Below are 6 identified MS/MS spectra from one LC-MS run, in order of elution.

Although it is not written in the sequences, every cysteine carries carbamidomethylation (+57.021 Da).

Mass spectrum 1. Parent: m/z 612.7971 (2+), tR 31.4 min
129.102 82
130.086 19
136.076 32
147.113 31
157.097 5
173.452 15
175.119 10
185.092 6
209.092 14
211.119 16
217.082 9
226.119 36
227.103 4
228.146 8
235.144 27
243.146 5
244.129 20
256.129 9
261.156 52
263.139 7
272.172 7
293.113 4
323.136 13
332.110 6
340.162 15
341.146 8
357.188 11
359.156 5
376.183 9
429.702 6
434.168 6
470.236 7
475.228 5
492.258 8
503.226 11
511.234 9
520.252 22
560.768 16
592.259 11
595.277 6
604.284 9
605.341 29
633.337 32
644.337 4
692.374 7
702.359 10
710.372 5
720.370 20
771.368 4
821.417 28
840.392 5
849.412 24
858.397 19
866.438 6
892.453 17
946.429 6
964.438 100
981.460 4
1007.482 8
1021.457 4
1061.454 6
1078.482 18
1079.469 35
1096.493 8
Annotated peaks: y1 147.113, y2 261.156, y3 376.183, y5 592.259, b2 228.146, b3 357.188, b4 520.252, b5 633.337, b6 720.370, b7 849.412, b8 964.438, b9 1078.482, y1-H2O 129.102, y1-NH3 130.086, y2-H2O 243.146, y2-NH3 244.129, y3-NH3 359.156, b2-NH3 211.119, b3-NH3 340.162, b4-NH3 503.226, b6-H2O 702.359, b8-H2O 946.429, b9-NH3 1061.454, a4 492.258, a5 605.341, a6 692.374, a7 821.417, parent-NH3++ 604.284, internal SE 217.082, internal EY 293.113, internal SED 332.110, immonium Y 136.076
Ranking:
* AREYISEDNK, 99%
Backbone bonds with an ion: 8 of 9; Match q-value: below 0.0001; Protein: Endonuclease MutS2 (mutS2, Q8RIK8); Precursor neutral mass: 1223.580 Da

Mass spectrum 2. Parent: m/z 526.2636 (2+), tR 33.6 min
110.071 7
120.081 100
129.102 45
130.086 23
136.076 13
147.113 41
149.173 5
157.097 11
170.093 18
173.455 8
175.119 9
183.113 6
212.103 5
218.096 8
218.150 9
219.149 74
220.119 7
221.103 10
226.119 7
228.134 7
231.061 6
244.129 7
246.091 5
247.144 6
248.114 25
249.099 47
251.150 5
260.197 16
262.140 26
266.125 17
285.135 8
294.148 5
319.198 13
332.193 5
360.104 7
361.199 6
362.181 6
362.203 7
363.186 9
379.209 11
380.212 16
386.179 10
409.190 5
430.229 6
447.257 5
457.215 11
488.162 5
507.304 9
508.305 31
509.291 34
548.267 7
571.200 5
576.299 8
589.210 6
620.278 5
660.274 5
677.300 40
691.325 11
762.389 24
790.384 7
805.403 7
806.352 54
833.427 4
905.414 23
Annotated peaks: y1 147.113, y2 262.140, b3 386.179, b4 457.215, b5 620.278, b6 677.300, b7 790.384, b8 905.414, y1-H2O 129.102, y1-NH3 130.086, y2-H2O 244.129, b6-NH3 660.274, a7 762.389, immonium Y 136.076
Ranking:
* RNDAYGIDK, 99%
Backbone bonds with an ion: 6 of 8; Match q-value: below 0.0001; Protein: Autotransporter beta-domain protein (HMPREF0397_1762, D5REX7); Precursor neutral mass: 1050.513 Da
Another precursor seems to contribute: FVDDEQTAK, 2+, precursor 526.75. Ions: y2 218.150, b2 247.144, y3 319.198, y4 447.257, y5 576.299, y6 691.325, y7 806.352

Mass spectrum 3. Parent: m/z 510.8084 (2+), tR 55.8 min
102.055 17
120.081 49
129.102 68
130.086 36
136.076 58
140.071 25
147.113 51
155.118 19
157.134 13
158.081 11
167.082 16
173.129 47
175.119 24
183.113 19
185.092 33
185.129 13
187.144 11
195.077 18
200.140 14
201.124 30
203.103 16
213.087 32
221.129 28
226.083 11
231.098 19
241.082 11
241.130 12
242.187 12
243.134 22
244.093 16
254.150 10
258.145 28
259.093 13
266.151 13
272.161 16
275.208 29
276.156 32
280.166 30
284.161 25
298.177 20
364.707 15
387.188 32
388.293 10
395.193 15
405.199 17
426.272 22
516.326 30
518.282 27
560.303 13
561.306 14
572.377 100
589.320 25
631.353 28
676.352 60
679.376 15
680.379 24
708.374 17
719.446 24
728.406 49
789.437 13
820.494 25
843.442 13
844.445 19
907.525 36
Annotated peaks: y1 147.113, y2 275.208, y3 388.293, y5 572.377, y6 719.446, y7 820.494, y8 907.525, b2 201.124, y1-H2O 129.102, y1-NH3 130.086, b2-H2O 183.113, b3-H2O 284.161, a2 173.129, internal PSI-H2O 280.166, internal PSI 298.177, internal PSIK 426.272, immonium F 120.081
Ranking:
* LSTFPSIKK, 99%
Backbone bonds with an ion: 7 of 8; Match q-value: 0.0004; Protein: SH3b domain-containing protein (HMPREF0397_0745, D5RC10); Precursor neutral mass: 1019.602 Da

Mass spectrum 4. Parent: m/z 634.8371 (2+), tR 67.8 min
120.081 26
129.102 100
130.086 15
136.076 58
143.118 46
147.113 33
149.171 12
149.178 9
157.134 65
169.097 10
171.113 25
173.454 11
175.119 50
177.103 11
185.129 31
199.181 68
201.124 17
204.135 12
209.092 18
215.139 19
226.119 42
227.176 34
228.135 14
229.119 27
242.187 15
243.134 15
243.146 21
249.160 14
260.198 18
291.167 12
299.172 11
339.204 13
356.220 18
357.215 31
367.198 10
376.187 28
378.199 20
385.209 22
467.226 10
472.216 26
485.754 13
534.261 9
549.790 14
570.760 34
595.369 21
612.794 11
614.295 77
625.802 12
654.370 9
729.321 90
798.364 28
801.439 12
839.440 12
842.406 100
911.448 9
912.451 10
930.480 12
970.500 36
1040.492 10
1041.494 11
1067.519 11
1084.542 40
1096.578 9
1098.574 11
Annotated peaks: y1 175.119, y3 467.226, y4 614.295, y5 729.321, y6 842.406, y7 970.500, y7++ 485.754, y8 1084.542, b2 185.129, b3 299.172, y8-NH3 1067.519, y8-NH3++ 534.261, a2 157.134, internal KLD 357.215, internal LDF 376.187, immonium F 120.081, immonium Y 136.076
Ranking:
* ALNKLDFYER, 99%
Backbone bonds with an ion: 7 of 9; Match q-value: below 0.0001; Protein: Uncharacterized protein (HMPREF0397_2094, D5RFV9); Precursor neutral mass: 1267.660 Da

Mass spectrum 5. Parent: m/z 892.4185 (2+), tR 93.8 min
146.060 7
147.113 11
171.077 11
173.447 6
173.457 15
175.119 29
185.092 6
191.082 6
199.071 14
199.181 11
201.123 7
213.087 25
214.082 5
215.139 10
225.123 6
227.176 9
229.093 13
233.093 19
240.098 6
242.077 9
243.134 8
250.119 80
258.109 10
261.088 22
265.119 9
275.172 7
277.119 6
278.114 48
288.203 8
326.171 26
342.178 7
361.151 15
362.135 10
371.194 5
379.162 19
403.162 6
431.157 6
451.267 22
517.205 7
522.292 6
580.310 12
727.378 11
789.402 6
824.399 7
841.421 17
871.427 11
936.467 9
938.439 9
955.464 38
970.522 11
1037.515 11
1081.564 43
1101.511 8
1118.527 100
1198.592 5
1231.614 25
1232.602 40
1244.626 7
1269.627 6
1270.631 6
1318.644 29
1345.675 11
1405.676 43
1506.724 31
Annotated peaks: y1 175.119, y2 288.203, y3 451.267, y4 580.310, y5 727.378, y6 841.421, y7 955.464, y8 1118.527, y9 1231.614, y10 1318.644, y11 1405.676, y12 1506.724, b2 278.114, b3 379.162, y6-NH3 824.399, y7-NH3 938.439, y8-NH3 1101.511, b2-NH3 261.088, b3-H2O 361.151, b3-NH3 362.135, a2 250.119, internal SI 201.123, internal NN 229.093, internal YT 265.119, internal FE 277.119
Ranking:
* NYTSSIYNNFEYIR, 99%
Backbone bonds with an ion: 12 of 13; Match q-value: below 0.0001; Protein: AAA-ATPase-like domain-containing protein (HMPREF0397_0320, D5RAT5); Precursor neutral mass: 1782.822 Da

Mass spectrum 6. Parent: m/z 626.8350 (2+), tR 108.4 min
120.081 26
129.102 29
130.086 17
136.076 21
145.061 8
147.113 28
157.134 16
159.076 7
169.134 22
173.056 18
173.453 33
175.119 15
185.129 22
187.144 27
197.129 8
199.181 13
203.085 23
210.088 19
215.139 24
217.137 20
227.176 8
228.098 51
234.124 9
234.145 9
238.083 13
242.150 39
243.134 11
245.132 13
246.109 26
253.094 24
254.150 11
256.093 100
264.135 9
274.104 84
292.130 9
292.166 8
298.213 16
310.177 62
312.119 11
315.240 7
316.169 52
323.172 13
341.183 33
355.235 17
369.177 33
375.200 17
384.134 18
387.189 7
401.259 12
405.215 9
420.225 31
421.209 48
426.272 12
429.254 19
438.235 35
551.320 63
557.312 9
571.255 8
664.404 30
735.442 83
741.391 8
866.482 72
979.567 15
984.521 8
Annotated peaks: y1 147.113, y2 310.177, y3 438.235, y4 551.320, y5 664.404, y6 735.442, y7 866.482, y8 979.567, b2 173.056, b3 274.104, b4 387.189, y1-H2O 129.102, y1-NH3 130.086, y2-H2O 292.166, y3-H2O 420.225, y3-NH3 421.209, b3-H2O 256.093, b4-H2O 369.177, b6-H2O 571.255, a2 145.061, a3 246.109, internal AI-CO 157.134, internal GT 159.076, internal AI 185.129, internal TL-CO 187.144, internal TL-H2O 197.129, internal IL-CO 199.181, internal MA 203.085, internal TL 215.139, internal LM-CO 217.137, internal IL 227.176, internal LQ 242.150, internal LM 245.132, internal QY-CO 264.135, internal QY 292.130, internal AIL 298.213, internal LMA 316.169, internal ILQ 355.235, internal LQY 405.215, internal AILQ 426.272, internal LMAI 429.254, immonium Y 136.076
Ranking:
* DGTLMAILQYK, 99%
Backbone bonds with an ion: 9 of 10; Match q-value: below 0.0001; Protein: MORN repeat protein (HMPREF0397_1313, D5RDM8); Precursor neutral mass: 1251.655 Da

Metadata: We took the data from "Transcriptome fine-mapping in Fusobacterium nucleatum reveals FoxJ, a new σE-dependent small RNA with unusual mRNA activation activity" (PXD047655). Taxon: Fusobacterium nucleatum subsp. nucleatum ATCC 23726. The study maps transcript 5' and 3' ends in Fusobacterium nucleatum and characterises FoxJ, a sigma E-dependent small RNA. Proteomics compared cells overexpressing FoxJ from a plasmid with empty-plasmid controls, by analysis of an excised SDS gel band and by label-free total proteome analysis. Recorded for this sample: strain: ATCC 23726; material: cells; genome: NZ_CP028109.1. The sample was digested using trypsin. Instrument and fragmentation method: Orbitrap Fusion, HCD.